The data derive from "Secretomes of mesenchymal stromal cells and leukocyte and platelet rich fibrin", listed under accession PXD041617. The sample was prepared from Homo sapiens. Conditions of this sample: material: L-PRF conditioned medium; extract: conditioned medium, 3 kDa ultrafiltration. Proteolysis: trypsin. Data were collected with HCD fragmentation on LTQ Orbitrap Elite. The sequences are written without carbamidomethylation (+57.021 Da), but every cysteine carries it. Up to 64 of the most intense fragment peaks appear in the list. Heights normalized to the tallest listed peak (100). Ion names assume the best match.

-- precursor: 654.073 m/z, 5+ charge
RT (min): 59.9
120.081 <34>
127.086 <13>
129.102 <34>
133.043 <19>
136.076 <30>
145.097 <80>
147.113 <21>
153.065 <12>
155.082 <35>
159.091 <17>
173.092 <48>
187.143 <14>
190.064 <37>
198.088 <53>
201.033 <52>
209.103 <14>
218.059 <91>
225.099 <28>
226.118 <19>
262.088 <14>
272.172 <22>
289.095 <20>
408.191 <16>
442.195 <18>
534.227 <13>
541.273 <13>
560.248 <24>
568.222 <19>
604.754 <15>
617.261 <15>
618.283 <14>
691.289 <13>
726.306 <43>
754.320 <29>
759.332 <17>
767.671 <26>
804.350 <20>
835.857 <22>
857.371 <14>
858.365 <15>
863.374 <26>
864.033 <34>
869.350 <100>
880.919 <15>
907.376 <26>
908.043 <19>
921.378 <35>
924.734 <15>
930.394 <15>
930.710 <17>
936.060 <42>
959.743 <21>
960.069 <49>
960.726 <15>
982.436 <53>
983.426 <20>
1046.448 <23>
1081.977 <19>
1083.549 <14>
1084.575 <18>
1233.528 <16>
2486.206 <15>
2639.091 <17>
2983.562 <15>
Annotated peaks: 869.350 y7, 218.059 b2, 145.097 AT-CO internal, 982.436 y8, 960.069 y25+++ isotope, 173.092 AT internal, 726.306 y12++, 936.060 y24+++, 190.064 a2, 155.082 AT-H2O internal, 921.378 y16++, 120.081 imm(F), 129.102 y1-H2O, 754.320 y6, 863.374 y22+++, 560.248 y9++, 1046.448 y18++, 147.113 y1, 959.743 y25+++, 289.095 b3, 568.222 y4, 133.043 imm(C(cam)), 1081.977 y19++, 408.191 y3, 1233.528 y10, 617.261 y10++, 209.103 HA internal
Rank 1: GCATASMCQHAHLGDAFSMNHIDVSCCTK (firm, 99%)
Elemental formula: C130H204N42O45S6
Monoisotopic mass: 3265.3290 Da
Share of listed intensity explained: 57%
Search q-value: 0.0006
Species: Homo sapiens
Order taken from the database: G1-C2, S6-M7, C8-H10, H12-L13, G14-F17, S18-M19, V24-S25, C27-T28